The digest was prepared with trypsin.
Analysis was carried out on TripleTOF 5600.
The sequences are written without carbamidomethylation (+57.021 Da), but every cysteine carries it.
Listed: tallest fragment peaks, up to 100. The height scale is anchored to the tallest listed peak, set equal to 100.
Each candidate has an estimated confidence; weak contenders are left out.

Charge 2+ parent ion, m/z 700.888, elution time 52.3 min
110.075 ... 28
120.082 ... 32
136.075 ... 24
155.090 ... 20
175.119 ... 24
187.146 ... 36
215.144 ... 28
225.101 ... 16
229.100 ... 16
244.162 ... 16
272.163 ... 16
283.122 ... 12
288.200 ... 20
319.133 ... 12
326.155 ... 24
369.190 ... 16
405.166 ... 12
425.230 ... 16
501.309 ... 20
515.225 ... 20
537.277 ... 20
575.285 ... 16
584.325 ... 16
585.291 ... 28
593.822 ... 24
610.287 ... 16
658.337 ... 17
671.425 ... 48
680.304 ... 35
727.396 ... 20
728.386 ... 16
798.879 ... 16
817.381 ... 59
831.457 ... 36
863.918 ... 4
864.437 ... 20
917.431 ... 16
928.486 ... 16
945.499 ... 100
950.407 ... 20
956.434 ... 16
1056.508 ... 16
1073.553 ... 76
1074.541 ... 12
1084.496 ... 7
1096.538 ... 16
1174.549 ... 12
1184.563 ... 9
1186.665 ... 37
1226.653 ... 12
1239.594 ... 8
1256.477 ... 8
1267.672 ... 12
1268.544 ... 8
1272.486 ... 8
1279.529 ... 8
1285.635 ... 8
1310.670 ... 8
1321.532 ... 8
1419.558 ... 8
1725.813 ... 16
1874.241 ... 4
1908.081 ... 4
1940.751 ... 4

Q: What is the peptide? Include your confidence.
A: {"TLLQNCGLNVIR": "99%"}

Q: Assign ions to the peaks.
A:
175.119  y1
187.146  a2
288.200  y2
501.309  y4
537.277  y9++
593.822  y10++
671.425  y6
831.457  y7
945.499  y8
1056.508  y9-NH3
1073.553  y9
1096.538  b10-NH3
1226.653  b11

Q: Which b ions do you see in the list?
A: b11.

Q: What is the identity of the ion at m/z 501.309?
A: m/z 501.309 represents y4, namely the last 4 residues (NVIR), charge 1+.

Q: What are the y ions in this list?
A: y1, y2, y4, y6, y7, y8, y9 and y10.